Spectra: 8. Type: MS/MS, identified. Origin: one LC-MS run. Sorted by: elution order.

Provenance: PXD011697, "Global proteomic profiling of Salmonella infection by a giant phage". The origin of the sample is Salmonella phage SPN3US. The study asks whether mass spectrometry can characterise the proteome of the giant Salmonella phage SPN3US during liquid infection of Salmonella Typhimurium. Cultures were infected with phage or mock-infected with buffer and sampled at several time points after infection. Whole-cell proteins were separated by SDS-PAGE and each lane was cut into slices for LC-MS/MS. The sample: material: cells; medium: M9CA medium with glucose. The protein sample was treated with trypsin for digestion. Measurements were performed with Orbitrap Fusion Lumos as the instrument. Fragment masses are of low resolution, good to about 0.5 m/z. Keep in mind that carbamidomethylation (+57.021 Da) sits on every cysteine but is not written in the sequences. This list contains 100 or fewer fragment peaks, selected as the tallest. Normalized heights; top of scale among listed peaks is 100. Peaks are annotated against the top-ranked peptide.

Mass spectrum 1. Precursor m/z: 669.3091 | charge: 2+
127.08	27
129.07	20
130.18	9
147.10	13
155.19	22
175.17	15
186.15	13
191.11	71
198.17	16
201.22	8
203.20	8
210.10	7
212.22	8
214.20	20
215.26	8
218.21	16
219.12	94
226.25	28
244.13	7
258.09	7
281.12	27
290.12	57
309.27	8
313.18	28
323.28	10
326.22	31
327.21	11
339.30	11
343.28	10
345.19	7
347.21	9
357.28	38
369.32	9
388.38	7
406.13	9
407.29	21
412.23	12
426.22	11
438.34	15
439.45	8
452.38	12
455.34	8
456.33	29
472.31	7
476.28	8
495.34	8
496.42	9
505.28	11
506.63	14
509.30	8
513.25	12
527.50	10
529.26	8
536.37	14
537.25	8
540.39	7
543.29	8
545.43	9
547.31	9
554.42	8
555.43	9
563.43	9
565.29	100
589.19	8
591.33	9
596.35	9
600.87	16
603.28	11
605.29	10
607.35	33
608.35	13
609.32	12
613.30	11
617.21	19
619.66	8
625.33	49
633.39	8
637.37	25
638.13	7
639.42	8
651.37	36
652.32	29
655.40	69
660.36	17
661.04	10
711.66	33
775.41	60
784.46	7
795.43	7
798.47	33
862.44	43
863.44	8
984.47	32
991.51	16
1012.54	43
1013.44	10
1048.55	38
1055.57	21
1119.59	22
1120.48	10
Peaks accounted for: y1 +K 147.10; y3 +M(+15.99)I 407.29; y4 +E 536.37; y5 +A 607.35; y7 +PA 775.41; y7^2 388.38; y8 +S 862.44; y9 +E 991.51; y9^2 496.42; y10 +G 1048.55; y11 +A 1119.59; b2 +M(+15.99)A 219.12; b3 +A 290.12; b4 +G 347.21; b5 +E 476.28; b9-H2O 784.46; a2 191.11; y5 M+1 608.35; y8 M+1 863.44; y11 M+1 1120.48
Ranked matches:
- M(+15.99)AAGESPAAEM(+15.99)IK | 99%
Bonds covered: 9 of 12 | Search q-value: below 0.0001

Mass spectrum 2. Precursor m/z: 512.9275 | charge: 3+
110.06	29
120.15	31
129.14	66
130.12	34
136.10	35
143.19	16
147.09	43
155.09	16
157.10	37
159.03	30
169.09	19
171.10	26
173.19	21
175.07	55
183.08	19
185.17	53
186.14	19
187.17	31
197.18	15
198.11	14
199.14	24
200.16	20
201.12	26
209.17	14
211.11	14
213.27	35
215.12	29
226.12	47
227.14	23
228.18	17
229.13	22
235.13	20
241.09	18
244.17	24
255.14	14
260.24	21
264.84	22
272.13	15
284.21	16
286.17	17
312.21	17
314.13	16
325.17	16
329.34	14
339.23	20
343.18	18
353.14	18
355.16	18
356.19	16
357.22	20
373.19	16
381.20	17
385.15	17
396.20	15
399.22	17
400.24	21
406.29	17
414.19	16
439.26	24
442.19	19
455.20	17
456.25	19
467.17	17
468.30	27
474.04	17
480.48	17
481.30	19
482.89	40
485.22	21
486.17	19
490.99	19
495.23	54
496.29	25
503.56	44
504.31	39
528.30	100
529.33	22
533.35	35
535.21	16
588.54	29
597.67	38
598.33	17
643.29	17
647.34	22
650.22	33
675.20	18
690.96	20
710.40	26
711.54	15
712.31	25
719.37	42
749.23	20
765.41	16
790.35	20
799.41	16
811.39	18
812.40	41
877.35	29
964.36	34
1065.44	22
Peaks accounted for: y1 +R 175.07; y4 +PQK 528.30; y5 +D 643.29; y6 +F 790.35; y7 +S 877.35; y8 +S 964.36; y8^2 482.89; y9 +T 1065.44; y9^2 533.35; y10^2 +E 597.67; y11^2 +V 647.34; y12^2 +S 690.96; y13^2 +G 719.37; b2 +VG 157.10; b3 +S 244.17; b4 +V 343.18; y2-NH3 286.17; y3-NH3 414.19; b3-H2O 226.12; b4-H2O 325.17; a2 129.14; Imm-F 120.15; y4 M+1 529.33
Ranked matches:
- VGSVETSSFDPQKR | 99%
Bonds covered: 11 of 13 | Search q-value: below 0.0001

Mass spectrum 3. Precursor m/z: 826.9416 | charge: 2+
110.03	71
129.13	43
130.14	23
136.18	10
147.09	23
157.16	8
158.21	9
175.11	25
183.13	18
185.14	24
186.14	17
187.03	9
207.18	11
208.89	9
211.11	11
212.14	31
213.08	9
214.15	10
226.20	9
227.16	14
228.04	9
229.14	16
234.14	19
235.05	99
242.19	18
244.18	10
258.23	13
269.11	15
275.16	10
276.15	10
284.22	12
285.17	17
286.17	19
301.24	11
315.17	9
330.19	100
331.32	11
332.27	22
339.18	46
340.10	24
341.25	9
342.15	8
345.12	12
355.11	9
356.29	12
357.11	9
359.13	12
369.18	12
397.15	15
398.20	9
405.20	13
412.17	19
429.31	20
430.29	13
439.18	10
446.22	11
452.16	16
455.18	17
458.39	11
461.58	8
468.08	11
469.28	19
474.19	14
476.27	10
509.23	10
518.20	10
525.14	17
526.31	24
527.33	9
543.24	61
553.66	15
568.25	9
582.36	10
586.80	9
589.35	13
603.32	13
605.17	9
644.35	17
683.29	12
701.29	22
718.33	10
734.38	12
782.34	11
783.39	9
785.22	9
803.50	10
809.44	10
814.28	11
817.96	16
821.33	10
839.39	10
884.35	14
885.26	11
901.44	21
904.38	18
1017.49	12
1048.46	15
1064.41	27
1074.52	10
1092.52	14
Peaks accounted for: y1 +K 147.09; y2 +Q 275.16; y3 +G 332.27; y4 +N 446.22; y5 +P 543.24; y6 +T 644.35; y7 +G 701.29; y9 +SL 901.44; y10 +Y 1064.41; b2 +HP 235.05; b4 +LQ 476.27; b5 +L 589.35; b7 +YS 839.39; y1-H2O 129.13; y3-NH3 315.17; y7-H2O 683.29; b3-H2O 330.19; b6-H2O 734.38; b10-H2O 1092.52; prec-H2O^2 817.96; Imm-Y 136.18
Ranked matches:
- HPLQLYSLGTPNGQK | 99%
Bonds covered: 12 of 14 | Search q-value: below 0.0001

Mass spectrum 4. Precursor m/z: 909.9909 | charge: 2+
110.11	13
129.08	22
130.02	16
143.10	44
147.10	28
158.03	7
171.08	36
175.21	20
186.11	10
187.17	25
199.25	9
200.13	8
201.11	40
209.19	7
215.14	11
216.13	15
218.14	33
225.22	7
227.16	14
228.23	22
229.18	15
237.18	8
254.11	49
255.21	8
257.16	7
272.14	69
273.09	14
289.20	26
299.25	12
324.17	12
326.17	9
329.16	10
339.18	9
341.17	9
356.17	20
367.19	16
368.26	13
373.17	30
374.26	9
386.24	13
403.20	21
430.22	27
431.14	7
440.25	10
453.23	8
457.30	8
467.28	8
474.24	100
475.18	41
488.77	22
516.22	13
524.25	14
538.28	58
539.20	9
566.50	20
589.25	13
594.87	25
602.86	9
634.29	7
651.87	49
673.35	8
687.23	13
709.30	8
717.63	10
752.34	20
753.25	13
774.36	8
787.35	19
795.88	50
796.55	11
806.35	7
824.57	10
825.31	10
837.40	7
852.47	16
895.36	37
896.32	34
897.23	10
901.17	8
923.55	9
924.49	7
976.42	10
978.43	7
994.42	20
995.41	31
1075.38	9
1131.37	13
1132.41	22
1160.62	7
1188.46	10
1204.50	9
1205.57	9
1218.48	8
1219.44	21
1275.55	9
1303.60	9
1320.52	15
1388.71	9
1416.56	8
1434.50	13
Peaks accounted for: y1 +K 147.10; y2 +A 218.14; y3 +A 289.20; y4 +N 403.20; y5 +I 516.22; y13^2 634.29; y16^2 +PPE 795.88; y17^2 +L 852.47; b3 +DLP 326.17; b7 837.40; b12 1204.50; b13 +V 1303.60; b14 +I 1416.56; y1-H2O 129.08; y3-NH3 272.14; y4-NH3 386.24; a2 201.11; a5 524.25; prec-H2O^2 901.17
Ranked matches:
- DLPPEERPAAGAVINAAK | 99%
Bonds covered: 11 of 17 | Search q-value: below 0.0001

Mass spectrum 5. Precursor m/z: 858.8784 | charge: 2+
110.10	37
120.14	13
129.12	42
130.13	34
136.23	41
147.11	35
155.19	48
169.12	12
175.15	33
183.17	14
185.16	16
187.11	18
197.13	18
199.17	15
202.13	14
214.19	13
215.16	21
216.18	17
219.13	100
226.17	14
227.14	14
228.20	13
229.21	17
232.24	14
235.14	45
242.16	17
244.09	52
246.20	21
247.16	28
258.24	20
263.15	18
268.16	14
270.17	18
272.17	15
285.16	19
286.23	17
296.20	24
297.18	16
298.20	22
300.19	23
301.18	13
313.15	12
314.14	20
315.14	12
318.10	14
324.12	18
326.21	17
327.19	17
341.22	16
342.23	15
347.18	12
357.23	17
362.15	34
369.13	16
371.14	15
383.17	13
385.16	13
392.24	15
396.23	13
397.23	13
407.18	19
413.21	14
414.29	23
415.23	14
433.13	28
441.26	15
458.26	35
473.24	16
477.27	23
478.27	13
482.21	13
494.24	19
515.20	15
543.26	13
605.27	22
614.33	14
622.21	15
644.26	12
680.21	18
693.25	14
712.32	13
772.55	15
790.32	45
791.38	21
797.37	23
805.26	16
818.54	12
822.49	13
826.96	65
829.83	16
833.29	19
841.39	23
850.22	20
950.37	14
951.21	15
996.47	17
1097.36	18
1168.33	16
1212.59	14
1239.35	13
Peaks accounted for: y1 +R 175.15; y2 +G 232.24; y4 +PE 458.26; y7 +CNT 833.29; y8 +Y 996.47; y9 +T 1097.36; y10 +A 1168.33; b2 +GW 244.09; b3 +Y 407.18; y2-H2O 214.19; y2-NH3 215.16; y4-NH3 441.26; b2-H2O 226.17; prec-H2O^2 850.22; Imm-Y 136.23
Ranked matches:
- GWYAAATYCNTPEGR | 90%
Bonds covered: 9 of 14 | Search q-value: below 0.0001

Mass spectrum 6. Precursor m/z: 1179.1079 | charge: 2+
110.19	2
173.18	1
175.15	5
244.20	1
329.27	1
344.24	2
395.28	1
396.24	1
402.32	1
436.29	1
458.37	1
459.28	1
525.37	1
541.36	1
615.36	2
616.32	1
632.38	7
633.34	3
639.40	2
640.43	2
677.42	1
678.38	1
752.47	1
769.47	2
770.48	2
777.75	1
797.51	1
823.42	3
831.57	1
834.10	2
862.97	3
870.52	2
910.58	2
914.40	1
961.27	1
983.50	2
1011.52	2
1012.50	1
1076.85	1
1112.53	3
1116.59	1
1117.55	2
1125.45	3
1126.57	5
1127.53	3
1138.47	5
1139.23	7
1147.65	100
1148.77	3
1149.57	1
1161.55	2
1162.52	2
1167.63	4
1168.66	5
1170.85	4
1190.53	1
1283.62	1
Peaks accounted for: y1 +R 175.15; y5 632.38; y6 +H 769.47; y10 1167.63; y19-H2O^2 1126.57; Imm-H 110.19; y5 M+1 633.34
Ranked matches:
- SIQQSM(+15.99)LRDDAILTHPVFNR | 99%
Bonds covered: 4 of 19 | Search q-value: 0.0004

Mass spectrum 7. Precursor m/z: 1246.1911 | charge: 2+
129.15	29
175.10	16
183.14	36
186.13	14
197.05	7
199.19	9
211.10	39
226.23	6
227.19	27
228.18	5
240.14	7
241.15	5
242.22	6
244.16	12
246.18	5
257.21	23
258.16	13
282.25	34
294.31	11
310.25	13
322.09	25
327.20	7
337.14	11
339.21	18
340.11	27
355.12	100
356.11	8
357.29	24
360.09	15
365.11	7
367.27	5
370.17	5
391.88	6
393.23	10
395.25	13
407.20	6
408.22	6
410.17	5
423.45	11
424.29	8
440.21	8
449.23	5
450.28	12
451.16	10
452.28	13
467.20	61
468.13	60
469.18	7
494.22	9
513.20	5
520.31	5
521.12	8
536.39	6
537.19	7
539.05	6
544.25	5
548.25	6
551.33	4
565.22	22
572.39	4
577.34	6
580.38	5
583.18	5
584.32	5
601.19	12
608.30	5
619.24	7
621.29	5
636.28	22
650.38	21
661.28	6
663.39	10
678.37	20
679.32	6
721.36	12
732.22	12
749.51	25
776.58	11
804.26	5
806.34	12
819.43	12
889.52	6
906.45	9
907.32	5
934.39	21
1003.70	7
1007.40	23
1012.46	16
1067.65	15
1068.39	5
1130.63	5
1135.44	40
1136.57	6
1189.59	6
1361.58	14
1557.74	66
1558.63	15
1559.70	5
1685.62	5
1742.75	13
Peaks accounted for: y1 +R 175.10; y2 +A 246.18; y4 +GG 360.09; y6 +AI 544.25; y7 +G 601.19; y9 +SM 819.43; y11 +TS 1007.40; y12 +Q 1135.44; y14 +LI 1361.58; y16 +PV 1557.74; y21^2 1012.46; y24^2 +PEQ 1189.59; b2 +LP 211.10; b3 +E 340.11; b5 +QP 565.22; b6 +L 678.37; b7 +A 749.51; b8 +G 806.34; b9 +K 934.39; b11 +PV 1130.63; y7-H2O 583.18; y7-NH3 584.32; y22-H2O^2 1067.65; b3-H2O 322.09; b4-H2O 450.28; b5-NH3 548.25; b6-NH3 661.28; a2 183.14; a4 440.21; a5 537.19; a6 650.38; a7 721.36; y8 or b7-NH3 732.22; y10 or a9 906.45; b6 M+1 679.32; y12 M+1 1136.57; y16 M+1 1558.63
Ranked matches:
- LPEQPLAGKPVLIQTSSMGAIGGAR | 99%
Bonds covered: 18 of 24 | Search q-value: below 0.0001

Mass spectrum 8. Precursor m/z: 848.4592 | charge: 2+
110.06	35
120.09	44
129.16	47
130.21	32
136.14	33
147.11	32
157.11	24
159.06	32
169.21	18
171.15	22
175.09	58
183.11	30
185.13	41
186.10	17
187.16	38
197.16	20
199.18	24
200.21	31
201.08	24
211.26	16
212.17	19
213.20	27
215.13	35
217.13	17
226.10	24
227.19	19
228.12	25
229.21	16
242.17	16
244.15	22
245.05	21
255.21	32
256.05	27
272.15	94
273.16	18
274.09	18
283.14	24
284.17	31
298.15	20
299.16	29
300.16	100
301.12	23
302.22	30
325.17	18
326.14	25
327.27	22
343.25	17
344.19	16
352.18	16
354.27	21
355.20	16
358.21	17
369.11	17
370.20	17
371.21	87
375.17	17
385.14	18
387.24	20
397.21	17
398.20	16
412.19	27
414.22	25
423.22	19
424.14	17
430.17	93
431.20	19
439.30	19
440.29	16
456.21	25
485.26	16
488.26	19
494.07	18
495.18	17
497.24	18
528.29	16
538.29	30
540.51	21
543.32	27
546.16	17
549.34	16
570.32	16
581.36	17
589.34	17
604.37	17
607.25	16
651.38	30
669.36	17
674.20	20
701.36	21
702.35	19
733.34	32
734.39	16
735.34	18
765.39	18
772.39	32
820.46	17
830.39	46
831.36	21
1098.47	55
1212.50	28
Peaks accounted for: y1 +K 147.11; y4 +PGE 430.17; y5 +L 543.32; y7 +GT 701.36; y8 +A 772.39; y12 1098.47; y13 +N 1212.50; b2 +WL 300.16; b3 +A 371.21; y1-H2O 129.16; y4-H2O 412.19; b5-NH3 581.36; b7-NH3 735.34; a2 272.15; a3 343.25; a4 456.21; a5 570.32; y4 M+1 431.20
Ranked matches:
- WLAINPGTAAGTLPGEK | 99%
Bonds covered: 9 of 16 | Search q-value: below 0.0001